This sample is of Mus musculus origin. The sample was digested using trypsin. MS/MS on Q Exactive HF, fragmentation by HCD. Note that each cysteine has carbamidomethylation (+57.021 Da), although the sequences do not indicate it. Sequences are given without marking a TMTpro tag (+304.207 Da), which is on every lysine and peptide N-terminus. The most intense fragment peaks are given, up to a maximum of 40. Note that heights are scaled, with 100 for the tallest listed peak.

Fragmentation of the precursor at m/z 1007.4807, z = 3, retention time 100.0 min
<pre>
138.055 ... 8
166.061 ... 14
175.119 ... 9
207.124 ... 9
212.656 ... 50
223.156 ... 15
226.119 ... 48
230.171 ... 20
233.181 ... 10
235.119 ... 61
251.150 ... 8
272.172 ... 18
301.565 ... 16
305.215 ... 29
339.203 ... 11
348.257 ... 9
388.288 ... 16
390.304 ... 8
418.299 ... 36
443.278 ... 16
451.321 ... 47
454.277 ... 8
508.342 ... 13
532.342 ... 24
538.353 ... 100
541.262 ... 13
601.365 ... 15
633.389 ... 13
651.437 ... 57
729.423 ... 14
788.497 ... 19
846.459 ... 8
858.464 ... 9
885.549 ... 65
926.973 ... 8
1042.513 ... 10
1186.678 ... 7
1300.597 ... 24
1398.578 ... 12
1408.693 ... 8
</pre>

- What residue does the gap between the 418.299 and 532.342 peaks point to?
  Observed difference: 114.043. Matching residue: asparagine (N). Residue mass: 114.043.

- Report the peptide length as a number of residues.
  It has 20 residues.

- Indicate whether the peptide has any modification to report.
  Yes, modified as follows: phosphorylation on S3 and phosphorylation on S6.

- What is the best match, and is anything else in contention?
  LNS[+79.9663]QES[+79.9663]DEEPQISDVPHISK [high, 99%]

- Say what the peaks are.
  [(451.321, "y1"), (538.353, "y2"), (651.437, "y3"), (788.497, "y4"), (885.549, "y5"), (443.278, "y5(2+)"), (1186.678, "y8"), (418.299, "b1"), (532.342, "b2"), (601.365, "b3-H3PO4"), (729.423, "b4-H3PO4"), (858.464, "b5-H3PO4"), (1398.578, "b9-H3PO4"), (390.304, "a1"), (207.124, "int(PH-CO)"), (223.156, "int(HI-CO)"), (226.119, "int(PQ)"), (235.119, "int(PH)"), (251.150, "int(HI)"), (339.203, "int(PQI)"), (541.262, "int(PQISD)"), (305.215, "cleaved tag")]

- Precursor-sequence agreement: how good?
  From the calculated m/z, 1007.4764, an error of +4.3 ppm follows.